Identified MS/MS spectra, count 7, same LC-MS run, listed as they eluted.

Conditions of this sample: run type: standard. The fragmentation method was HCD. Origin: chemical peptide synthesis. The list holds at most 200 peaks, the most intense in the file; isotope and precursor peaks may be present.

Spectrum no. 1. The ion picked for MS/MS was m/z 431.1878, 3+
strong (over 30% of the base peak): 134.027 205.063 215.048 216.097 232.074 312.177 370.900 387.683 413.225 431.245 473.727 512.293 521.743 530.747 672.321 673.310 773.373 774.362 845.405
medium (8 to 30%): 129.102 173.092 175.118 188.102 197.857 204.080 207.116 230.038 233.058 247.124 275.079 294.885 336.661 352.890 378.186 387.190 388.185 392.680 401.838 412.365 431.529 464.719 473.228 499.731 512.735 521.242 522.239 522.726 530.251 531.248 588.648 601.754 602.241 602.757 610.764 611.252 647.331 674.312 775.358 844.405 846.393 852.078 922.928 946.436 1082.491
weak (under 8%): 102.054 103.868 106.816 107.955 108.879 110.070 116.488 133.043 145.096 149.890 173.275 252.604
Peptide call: AC[Carbamidomethyl]DTATC[Carbamidomethyl]VTHR (0.99)
Assigned peaks: 110.070: imm. H, 133.043: imm. C(cam), 175.118: y1, 204.080: a2, 207.116: y3(2+), 232.074: b2, 312.177: y2, 336.661: y5(2+), 378.186: y6-H2O(2+), 387.190: y6(2+), 413.225: y3, 464.719: y8-NH3(2+), 473.228: y8(2+), 512.293: y4, 521.743: y9-H2O(2+), 530.747: y9(2+), 531.248: y9(2+) isotope, 601.754: y10-H2O(2+), 602.241: y10-NH3(2+), 610.764: y10(2+), 672.321: y5, 773.373: y6, 844.405: y7

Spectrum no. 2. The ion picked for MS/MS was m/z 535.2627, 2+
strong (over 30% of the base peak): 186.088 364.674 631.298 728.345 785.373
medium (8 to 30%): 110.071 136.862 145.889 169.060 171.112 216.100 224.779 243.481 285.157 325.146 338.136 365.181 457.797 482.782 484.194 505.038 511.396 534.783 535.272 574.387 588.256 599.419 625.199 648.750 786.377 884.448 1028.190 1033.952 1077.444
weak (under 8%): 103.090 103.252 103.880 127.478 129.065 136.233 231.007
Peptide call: GQVGPPGAAC[Carbamidomethyl]R (0.90)
Assigned peaks: 129.065: int. GA, 169.060: b2-NH3, 186.088: b2, 285.157: b3, 325.146: b4-NH3, 364.674: y7(2+), 631.298: y6, 728.345: y7, 785.373: y8, 786.377: y8 isotope, 884.448: y9

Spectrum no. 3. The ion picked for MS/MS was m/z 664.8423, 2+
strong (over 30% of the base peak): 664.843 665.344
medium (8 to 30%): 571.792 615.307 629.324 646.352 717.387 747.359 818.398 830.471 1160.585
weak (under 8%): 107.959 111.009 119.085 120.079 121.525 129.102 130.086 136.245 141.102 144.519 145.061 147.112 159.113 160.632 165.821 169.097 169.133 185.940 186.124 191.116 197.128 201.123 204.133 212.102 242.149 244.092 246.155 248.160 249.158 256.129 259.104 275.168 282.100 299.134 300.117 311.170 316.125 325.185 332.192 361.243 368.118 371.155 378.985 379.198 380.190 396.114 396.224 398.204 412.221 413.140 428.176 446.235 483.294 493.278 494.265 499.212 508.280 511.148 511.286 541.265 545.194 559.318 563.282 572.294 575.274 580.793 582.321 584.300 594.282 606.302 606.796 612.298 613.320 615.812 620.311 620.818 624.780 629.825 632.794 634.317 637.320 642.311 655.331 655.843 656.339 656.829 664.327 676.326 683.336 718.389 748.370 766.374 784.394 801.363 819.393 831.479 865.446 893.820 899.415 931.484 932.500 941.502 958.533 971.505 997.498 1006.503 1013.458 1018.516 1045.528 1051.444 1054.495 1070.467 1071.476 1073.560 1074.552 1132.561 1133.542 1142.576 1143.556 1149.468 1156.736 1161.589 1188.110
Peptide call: APSDQLASINGAGK (0.99)
Assigned peaks: 129.102: y1-H2O, 130.086: y1-NH3, 141.102: a2, 147.112: y1, 169.097: b2, 186.124: y2-H2O, 201.123: int. SI, 204.133: y2, 242.149: int. QL, 244.092: int. DQ, 256.129: b3, 275.168: y3, 300.117: int. PSD, 332.192: y4, 371.155: b4, 428.176: int. PSDQ, 446.235: y5, 499.212: b5, 541.265: int. PSDQL, 559.318: y6, 571.792: y12-H2O(2+), 572.294: y12-H2O(2+) isotope, 580.793: y12(2+), 584.300: a6, 594.282: b6-H2O, 612.298: b6, 620.311: y13-H2O(2+), 620.818: y13-NH3(2+), 629.324: y13(2+), 629.825: y13(2+) isotope, 646.352: y7, 655.843: precursor-H2O(2+), 656.339: precursor-H2O(2+) isotope, 664.843: precursor(2+), 665.344: precursor(2+) isotope, 683.336: b7, 717.387: y8, 718.389: y8 isotope, 830.471: y9, 831.479: y9 isotope, 865.446: b9-H2O, 941.502: y10-NH3, 958.533: y10, 997.498: b10, 1073.560: y11, 1142.576: y12-H2O, 1143.556: y12-NH3, 1160.585: y12, 1161.589: y12 isotope

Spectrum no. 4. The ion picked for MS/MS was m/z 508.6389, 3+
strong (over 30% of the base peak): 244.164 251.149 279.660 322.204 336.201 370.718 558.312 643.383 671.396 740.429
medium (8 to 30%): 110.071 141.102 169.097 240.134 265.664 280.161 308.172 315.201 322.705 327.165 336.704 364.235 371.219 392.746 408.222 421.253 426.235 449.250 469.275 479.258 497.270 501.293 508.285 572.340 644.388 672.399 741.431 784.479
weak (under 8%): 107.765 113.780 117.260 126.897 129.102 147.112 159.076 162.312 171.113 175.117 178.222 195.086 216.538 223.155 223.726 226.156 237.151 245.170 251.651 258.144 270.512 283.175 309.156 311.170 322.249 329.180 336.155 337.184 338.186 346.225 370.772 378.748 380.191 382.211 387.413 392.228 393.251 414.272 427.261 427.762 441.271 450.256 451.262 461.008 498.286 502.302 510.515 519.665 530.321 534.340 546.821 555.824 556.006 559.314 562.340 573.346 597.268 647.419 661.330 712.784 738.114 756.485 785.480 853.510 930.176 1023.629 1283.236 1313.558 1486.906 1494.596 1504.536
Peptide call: HIIHGLLPAASVAPK (0.99)
Assigned peaks: 110.071: imm. H, 129.102: y1-H2O, 141.102: int. PA-CO, 147.112: y1, 159.076: int. AS, 169.097: int. PA, 171.113: int. GL, 195.086: int. HG, 223.155: a2, 226.156: y2-H2O, 240.134: int. PAA, 244.164: y2, 245.170: y2 isotope, 251.149: b2, 258.144: int. ASV, 279.660: b5(2+), 280.161: b5(2+) isotope, 308.172: int. IHG, 315.201: y3, 327.165: int. PAAS, 329.180: int. AASV, 336.201: b6(2+), 336.704: b6(2+) isotope, 346.225: b3-H2O, 364.235: b3, 370.718: y8(2+), 371.219: y8(2+) isotope, 392.746: b7(2+), 393.251: b7(2+) isotope, 414.272: y4, 421.253: int. IIHG, 426.235: int. PAASV, 427.261: y9(2+), 441.271: b8(2+), 497.270: int. PAASVA, 501.293: b4, 530.321: a5, 546.821: b11-H2O(2+), 555.824: b11(2+), 558.312: b5, 559.314: b5 isotope, 572.340: y6, 573.346: y6 isotope, 643.383: y7, 644.388: y7 isotope, 671.396: b6, 672.399: b6 isotope, 740.429: y8, 741.431: y8 isotope, 756.485: a7, 784.479: b7, 785.480: b7 isotope, 853.510: y9, 1023.629: y11

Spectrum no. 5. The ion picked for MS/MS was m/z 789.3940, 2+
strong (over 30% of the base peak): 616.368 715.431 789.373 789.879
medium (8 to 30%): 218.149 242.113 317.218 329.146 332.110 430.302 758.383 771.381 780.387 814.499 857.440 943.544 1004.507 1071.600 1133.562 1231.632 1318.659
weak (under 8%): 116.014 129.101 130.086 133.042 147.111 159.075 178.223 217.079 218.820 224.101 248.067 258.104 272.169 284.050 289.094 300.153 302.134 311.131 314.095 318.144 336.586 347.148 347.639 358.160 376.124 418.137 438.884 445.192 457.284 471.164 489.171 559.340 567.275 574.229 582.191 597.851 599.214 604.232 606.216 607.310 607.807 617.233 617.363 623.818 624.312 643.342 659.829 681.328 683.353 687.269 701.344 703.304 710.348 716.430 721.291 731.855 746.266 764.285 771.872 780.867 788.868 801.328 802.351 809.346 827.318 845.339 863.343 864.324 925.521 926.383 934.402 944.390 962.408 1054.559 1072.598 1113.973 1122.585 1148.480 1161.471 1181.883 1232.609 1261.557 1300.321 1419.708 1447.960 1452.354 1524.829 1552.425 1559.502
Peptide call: GTTSC[Carbamidomethyl]QEVVGELVAK (0.99)
Assigned peaks: 129.101: y1-H2O, 130.086: y1-NH3, 133.042: imm. C(cam), 147.111: y1, 159.075: b2, 218.149: y2, 242.113: b3-H2O, 248.067: int. SC[Carbamidomethyl], 289.094: int. C[Carbamidomethyl]Q, 300.153: int. GEL, 317.218: y3, 329.146: b4-H2O, 347.148: b4, 376.124: int. SC[Carbamidomethyl]Q, 418.137: int. C[Carbamidomethyl]QE, 430.302: y4, 489.171: b5-H2O, 559.340: y5, 607.310: y11-H2O(2+), 607.807: y11-H2O(2+) isotope, 616.368: y6, 617.233: b6-H2O, 659.829: y12(2+), 701.344: y13-H2O(2+), 710.348: y13(2+), 715.431: y7, 716.430: y7 isotope, 746.266: b7-H2O, 764.285: b7, 780.387: precursor-H2O(2+), 780.867: precursor-NH3(2+), 814.499: y8, 845.339: b8-H2O, 863.343: b8, 925.521: y9-H2O, 943.544: y9, 944.390: b9-H2O, 962.408: b9, 1054.559: y10-NH3, 1071.600: y10, 1072.598: y10 isotope, 1148.480: b11, 1231.632: y11, 1261.557: b12, 1318.659: y12, 1419.708: y13

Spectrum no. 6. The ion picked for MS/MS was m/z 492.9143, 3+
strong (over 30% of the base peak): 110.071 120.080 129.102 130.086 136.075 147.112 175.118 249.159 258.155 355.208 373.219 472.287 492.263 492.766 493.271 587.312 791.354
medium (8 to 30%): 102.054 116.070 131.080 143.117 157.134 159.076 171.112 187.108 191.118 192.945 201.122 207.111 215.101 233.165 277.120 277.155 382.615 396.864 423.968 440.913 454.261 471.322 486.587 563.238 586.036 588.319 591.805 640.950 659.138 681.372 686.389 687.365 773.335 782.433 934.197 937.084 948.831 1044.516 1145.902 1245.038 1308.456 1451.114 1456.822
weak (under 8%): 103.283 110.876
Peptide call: YLGGDGLDVDVPTR (0.99)
Assigned peaks: 136.075: imm. Y, 175.118: y1, 249.159: a2, 258.155: y2-H2O, 277.155: b2, 355.208: y3-H2O, 373.219: y3, 472.287: y4, 563.238: b6, 587.312: y5, 588.319: y5 isotope, 686.389: y6, 773.335: b8-H2O, 791.354: b8

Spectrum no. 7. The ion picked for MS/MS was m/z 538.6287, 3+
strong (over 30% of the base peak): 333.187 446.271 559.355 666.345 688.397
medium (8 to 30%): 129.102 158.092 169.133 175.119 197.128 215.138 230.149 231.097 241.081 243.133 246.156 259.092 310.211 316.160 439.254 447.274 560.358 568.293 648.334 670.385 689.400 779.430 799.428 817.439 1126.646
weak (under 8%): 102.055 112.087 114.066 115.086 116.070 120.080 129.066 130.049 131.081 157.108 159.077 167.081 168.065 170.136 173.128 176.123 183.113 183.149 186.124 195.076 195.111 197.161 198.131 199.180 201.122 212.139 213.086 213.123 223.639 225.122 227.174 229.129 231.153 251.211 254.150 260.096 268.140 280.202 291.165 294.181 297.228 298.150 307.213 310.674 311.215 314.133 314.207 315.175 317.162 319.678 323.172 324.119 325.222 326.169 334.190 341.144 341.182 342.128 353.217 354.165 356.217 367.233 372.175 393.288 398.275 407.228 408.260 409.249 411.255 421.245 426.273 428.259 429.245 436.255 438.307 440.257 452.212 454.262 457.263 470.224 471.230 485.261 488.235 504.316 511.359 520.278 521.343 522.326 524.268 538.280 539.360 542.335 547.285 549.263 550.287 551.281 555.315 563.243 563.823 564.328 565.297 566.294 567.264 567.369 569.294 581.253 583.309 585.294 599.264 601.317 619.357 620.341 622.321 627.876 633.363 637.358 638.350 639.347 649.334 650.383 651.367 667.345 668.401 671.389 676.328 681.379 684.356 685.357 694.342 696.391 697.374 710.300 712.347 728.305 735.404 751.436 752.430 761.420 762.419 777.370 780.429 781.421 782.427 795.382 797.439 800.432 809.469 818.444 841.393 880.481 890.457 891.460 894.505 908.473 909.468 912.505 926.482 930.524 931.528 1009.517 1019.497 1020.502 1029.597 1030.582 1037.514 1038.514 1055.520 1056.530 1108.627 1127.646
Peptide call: EETKPVLEELISAR (0.99)
Assigned peaks: 102.055: a1, 112.087: imm. R-NH3, 131.081: int. SA-CO, 157.108: y1-H2O, 158.092: y1-NH3, 159.077: int. SA, 169.133: int. PV-CO, 170.136: int. PV-CO isotope, 173.128: int. IS-CO, 175.119: y1, 176.123: y1 isotope, 183.113: int. IS-H2O, 197.128: int. PV, 198.131: int. PV isotope, 199.180: int. LI-CO, 201.122: int. IS, 212.139: int. TK-H2O, 215.138: int. LE-CO, 223.639: y4(2+), 225.122: int. LE-H2O, 227.174: int. LI, 229.129: y2-NH3, 230.149: int. TK, 231.097: a2, 231.153: int. TK isotope, 241.081: b2-H2O, 243.133: int. LE, 246.156: y2, 259.092: b2, 260.096: b2 isotope, 310.211: int. PVL, 311.215: int. PVL isotope, 314.207: int. LIS, 315.175: y3-H2O, 316.160: y3-NH3, 317.162: y3-NH3 isotope, 325.222: int. KPV, 333.187: y3, 334.190: y3 isotope, 342.128: b3-H2O, 354.165: int. LEE-H2O, 356.217: int. ELI, 372.175: int. LEE, 426.273: int. TKPV, 428.259: y4-H2O, 429.245: y4-NH3, 438.307: int. KPVL, 439.254: int. PVLE, 440.257: int. PVLE isotope, 446.271: y4, 447.274: y4 isotope, 470.224: b4-H2O, 471.230: b4-H2O isotope, 485.261: int. LEEL, 488.235: b4, 555.315: y10-NH3(2+), 559.355: y5, 560.358: y5 isotope, 563.823: y10(2+), 564.328: y10(2+) isotope, 568.293: int. PVLEE, 569.294: int. PVLEE isotope, 619.357: y11-NH3(2+), 627.876: y11(2+), 666.345: b6-H2O, 667.345: b6-H2O isotope, 670.385: y6-H2O, 671.389: y6-H2O isotope, 681.379: int. PVLEEL, 684.356: b6, 685.357: b6 isotope, 688.397: y6, 689.400: y6 isotope, 779.430: b7-H2O, 780.429: b7-H2O isotope, 797.439: b7, 799.428: y7-H2O, 800.432: y7-H2O isotope, 817.439: y7, 818.444: y7 isotope, 908.473: b8-H2O, 909.468: b8-H2O isotope, 912.505: y8-H2O, 926.482: b8, 930.524: y8, 931.528: y8 isotope, 1029.597: y9, 1037.514: b9-H2O, 1038.514: b9-H2O isotope, 1055.520: b9, 1056.530: b9 isotope, 1108.627: y10-H2O, 1126.646: y10, 1127.646: y10 isotope